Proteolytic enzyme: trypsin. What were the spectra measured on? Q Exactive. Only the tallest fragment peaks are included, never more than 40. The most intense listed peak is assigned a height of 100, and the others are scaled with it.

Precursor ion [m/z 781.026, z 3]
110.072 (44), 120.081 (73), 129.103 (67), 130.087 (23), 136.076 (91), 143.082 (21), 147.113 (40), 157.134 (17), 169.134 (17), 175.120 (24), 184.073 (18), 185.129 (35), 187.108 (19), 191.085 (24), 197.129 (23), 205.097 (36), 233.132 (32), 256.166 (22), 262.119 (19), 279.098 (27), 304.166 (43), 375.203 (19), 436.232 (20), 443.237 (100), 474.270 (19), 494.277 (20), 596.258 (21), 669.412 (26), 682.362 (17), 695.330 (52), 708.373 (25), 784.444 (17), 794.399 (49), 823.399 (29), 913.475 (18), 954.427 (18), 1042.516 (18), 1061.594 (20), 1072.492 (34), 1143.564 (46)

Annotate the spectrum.
147.11 is y1, 474.27 is y4, 708.37 is y6, 823.40 is y7, 954.43 is y8, 436.23 is b5, 596.26 is b6, 695.33 is b7, 794.40 is b8, 1072.49 is b10, 129.10 is y1-H2O, 130.09 is y1-NH3, 262.12 is int. FN, 279.10 is int. YD, 110.07 is H immonium, 120.08 is F immonium, 136.08 is Y immonium

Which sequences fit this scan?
{"GAHGIC(cam)VVYDVTDMDSFNNVK": 0.99}

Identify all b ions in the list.
b5, b6, b7, b8 and b10.

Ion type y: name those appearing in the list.
y1, y4, y6, y7 and y8.

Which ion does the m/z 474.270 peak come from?
You are looking at y4 at m/z 474.270, which corresponds to the last 4 residues (NNVK), charge 1+.

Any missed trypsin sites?
Count: 0.